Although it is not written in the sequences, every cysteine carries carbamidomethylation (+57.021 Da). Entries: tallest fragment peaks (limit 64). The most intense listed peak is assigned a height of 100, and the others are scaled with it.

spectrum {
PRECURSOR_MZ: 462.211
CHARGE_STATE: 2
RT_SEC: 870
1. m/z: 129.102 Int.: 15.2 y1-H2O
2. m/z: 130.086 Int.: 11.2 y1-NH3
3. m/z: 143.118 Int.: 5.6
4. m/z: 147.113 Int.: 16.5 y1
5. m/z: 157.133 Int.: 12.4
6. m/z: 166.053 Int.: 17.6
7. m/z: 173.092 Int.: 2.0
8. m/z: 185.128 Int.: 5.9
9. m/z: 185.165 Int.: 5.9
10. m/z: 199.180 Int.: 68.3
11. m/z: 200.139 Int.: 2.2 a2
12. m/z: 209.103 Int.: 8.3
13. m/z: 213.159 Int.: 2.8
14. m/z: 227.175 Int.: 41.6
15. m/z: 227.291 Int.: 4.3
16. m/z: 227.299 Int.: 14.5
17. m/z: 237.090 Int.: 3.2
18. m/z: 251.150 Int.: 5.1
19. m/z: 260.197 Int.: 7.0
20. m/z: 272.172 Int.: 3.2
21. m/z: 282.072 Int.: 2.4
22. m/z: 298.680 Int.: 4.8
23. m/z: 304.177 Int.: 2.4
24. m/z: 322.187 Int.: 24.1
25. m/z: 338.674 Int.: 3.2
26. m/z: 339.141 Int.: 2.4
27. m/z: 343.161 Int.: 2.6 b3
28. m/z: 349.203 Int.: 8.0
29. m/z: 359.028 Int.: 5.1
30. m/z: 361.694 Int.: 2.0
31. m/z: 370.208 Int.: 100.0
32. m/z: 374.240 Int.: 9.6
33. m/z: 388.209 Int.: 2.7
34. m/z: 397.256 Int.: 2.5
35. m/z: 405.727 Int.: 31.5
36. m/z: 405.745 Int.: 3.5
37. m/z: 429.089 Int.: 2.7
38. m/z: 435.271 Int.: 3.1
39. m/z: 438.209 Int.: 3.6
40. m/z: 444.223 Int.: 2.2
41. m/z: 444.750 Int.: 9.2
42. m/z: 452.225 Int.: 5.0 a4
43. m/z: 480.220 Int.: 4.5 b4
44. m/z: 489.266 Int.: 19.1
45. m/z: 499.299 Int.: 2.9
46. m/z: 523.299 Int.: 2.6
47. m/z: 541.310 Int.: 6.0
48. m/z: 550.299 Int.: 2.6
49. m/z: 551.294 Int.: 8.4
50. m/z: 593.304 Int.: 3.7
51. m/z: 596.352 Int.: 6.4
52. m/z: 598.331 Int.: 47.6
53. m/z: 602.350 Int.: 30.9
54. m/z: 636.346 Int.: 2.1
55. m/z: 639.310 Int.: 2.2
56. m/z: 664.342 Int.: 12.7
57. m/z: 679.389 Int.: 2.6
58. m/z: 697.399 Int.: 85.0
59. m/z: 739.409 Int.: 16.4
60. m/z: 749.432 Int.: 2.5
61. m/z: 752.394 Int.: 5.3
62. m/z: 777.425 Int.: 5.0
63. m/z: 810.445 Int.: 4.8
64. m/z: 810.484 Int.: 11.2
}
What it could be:
- QVDHHCK (prob. 0.80)
- something unlisted (prob. 0.20)
Observed mass: 922.407 Da

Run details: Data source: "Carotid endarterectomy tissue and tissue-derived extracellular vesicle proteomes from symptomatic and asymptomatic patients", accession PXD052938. The sample was obtained from Homo sapiens. The enzyme used for digestion was trypsin. Peptides were fragmented with HCD and the spectra were recorded on Orbitrap Exploris 480.